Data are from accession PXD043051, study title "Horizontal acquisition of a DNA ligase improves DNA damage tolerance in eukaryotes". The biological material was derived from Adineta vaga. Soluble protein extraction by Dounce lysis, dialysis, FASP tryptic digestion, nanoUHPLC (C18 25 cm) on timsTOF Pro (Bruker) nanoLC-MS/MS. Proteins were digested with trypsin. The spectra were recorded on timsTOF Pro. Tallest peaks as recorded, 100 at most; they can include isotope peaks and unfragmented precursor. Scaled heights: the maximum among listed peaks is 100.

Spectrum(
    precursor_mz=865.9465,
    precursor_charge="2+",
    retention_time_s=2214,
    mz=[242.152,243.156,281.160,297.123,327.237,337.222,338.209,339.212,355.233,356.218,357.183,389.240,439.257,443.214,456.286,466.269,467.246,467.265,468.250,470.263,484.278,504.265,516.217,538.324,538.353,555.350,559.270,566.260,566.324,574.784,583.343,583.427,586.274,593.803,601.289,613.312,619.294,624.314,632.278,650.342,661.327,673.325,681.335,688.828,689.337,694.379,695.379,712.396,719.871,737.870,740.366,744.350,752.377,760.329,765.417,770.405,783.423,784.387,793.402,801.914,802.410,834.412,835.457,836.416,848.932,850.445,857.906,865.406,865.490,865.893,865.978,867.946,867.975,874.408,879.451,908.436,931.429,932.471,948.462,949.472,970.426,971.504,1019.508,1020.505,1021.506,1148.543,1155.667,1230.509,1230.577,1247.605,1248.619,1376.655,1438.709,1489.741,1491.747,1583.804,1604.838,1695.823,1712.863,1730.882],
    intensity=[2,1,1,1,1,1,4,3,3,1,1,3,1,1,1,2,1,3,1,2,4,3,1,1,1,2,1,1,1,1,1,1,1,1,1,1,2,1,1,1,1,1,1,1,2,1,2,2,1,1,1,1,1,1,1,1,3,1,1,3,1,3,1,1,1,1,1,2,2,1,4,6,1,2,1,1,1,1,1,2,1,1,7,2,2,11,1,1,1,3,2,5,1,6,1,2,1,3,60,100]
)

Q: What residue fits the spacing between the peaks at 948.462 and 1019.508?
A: Difference 71.046, in line with alanine (A) (residue mass 71.037).

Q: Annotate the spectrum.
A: p+ at 1730.882; y10+ at 1148.543; y9+ at 1019.508; y13+ at 1489.741; y12+ at 1376.655; b4+ at 484.278; b3-NH3+ at 338.209; y4+ at 504.265; y11+ at 1247.605; y14++ at 801.914; y7+ at 834.412; b3+ at 355.233; y3+ at 389.240; b7+ at 783.423; b6+ at 712.396; b4-H2O+ at 466.269; a5+ at 555.350; y5+ at 619.294; y8+ M+1 at 949.472; y11+ M+1 at 1248.619; y9+ M+2 at 1021.506; y9+ M+1 at 1020.505; b2+ at 242.152; y8+ at 948.462; b5+ at 583.343; y14-NH3++ at 793.402; b7-H2O+ at 765.417; y14++ M+1 at 802.410; b14-NH3++ at 784.387; y8-NH3+ at 931.429; b4-NH3+ at 467.246; y10-NH3++ at 566.260; b5-NH3+ at 566.324; y10++ at 574.784; y11-NH3+ at 1230.577; b3-H2O+ at 337.222; a3+ at 327.237; y5-H2O+ at 601.289; y12++ at 688.828; b8-H2O+ at 879.451; int. LIE at 356.218; b6-H2O+ at 694.379; b13-NH3+ at 1438.709; y11++ at 624.314

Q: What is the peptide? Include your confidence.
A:
1. QLIEVEANSKDDLEK	0.99

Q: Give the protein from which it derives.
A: Uncharacterized protein (EDS130_LOCUS22408, A0A814SEL9, Adineta ricciae), residues 1472 to 1486; it is shared, with other genes numbering 19.

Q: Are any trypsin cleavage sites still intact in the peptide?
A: 1 found, after K10.

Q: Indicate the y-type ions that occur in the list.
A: y3, y4, y5, y7, y8, y9, y10, y11, y12, y13 and y14.